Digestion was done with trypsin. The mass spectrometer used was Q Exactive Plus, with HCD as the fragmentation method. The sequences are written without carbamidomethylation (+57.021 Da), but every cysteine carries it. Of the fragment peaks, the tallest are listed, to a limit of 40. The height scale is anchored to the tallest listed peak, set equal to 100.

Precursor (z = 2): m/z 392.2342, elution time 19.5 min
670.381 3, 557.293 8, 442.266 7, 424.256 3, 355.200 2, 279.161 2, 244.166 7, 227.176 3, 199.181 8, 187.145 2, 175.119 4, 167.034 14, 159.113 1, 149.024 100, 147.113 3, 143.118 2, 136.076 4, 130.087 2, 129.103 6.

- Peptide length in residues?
  Its length is 7 residues.

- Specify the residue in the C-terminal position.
  That is lysine (K).

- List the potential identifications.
  1. IIDPTPK - confident, 99%

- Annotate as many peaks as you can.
  199.181 = a2, 557.293 = y5, 244.166 = y2, 442.266 = y4, 129.103 = y1-H2O, 670.381 = y6, 424.256 = y4-H2O, 227.176 = b2, 147.113 = y1, 130.087 = y1-NH3

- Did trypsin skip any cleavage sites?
  No, none.

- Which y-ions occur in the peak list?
  y1, y2, y4, y5 and y6.